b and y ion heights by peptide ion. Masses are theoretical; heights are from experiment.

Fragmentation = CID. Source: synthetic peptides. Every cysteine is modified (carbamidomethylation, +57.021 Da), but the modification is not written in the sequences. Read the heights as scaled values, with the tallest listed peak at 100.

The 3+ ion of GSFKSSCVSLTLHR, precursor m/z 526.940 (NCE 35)
175.119=26.7 y1
213.135=3.3 y3++
254.132=6.7 b5++
263.658=13.3 y4++
292.129=6.7 b3
312.178=30.0 y2
320.200=13.3 y5++
363.716=33.3 y6++
377.663=16.7 b7++
413.251=43.3 y7++
420.224=20.0 b4
425.262=63.3 y3
427.197=46.7 b8++
470.713=60.0 b9++
493.266=6.7 y8++
507.256=40.0 b5
536.782=6.7 y9++
577.779=13.3 b11++
580.298=30.0 y10++
594.288=6.7 b6
634.321=6.7 b12++
639.394=73.3 y5
644.346=26.7 y11++
702.851=40.0 b13++
717.880=43.3 y12++
726.426=100.0 y6
754.319=36.7 b7
761.396=20.0 y13++
825.494=13.3 y7
853.387=30.0 b8
940.419=16.7 b9
1053.503=6.7 b10

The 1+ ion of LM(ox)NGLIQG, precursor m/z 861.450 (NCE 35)
261.127=1.4 b2
317.182=4.1 y3
375.170=4.1 b3
432.191=9.5 b4
487.287=2.7 y5
545.275=43.2 b5
601.330=23.0 y6
658.359=100.0 b6
748.366=2.7 y7
786.418=97.3 b7

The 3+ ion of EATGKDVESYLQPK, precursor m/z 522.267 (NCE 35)
244.166=23.8 y2
324.689=19.0 y5++
368.205=76.2 y6++
372.224=33.3 y3
415.698=4.8 b8++
432.727=19.0 y7++
459.214=9.5 b9++
485.308=100.0 y4
632.333=4.8 y11++
648.372=28.6 y5
682.856=61.9 y12++
735.404=81.0 y6
864.446=9.5 y7

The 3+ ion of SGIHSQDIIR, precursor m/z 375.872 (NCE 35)
145.061=9.7 b2
175.119=9.7 y1
201.147=9.7 y3++
241.622=6.5 b5++
258.145=6.5 b3
288.203=67.7 y2
305.651=9.7 b6++
322.690=6.5 y5++
363.164=100.0 b7++
366.206=48.4 y6++
395.204=6.5 b4
401.287=25.8 y3
419.706=12.9 b8++
434.735=22.6 y7++
476.248=6.5 b9++
482.236=22.6 b5
491.277=58.1 y8++
516.314=25.8 y4
519.788=61.3 y9++
725.321=12.9 b7

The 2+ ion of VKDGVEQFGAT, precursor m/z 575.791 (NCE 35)
191.103=7.0 y2
228.171=21.0 b2
248.124=3.0 y3
343.198=10.0 b3
378.698=4.0 b7++
395.193=34.0 y4
400.219=29.0 b4
452.232=4.0 b8++
480.743=4.0 b9++
499.287=81.0 b5
516.261=67.0 b10++
523.251=28.0 y5
526.256=9.0 y10++
628.330=49.0 b6
652.294=42.0 y6
751.362=6.0 y7
756.389=65.0 b7
808.384=5.0 y8
903.457=100.0 b8
923.411=61.0 y9
960.479=40.0 b9
1031.516=68.0 b10
1051.505=8.0 y10

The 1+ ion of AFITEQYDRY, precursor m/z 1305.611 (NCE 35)
433.245=4.0 b4
453.209=3.0 y3
562.287=6.0 b5
616.273=6.0 y4
690.346=9.0 b6
744.331=100.0 y5
853.409=11.0 b7
873.374=11.0 y6
968.436=7.0 b8
974.421=10.0 y7
1087.505=16.0 y8
1124.537=96.0 b9
1234.574=5.0 y9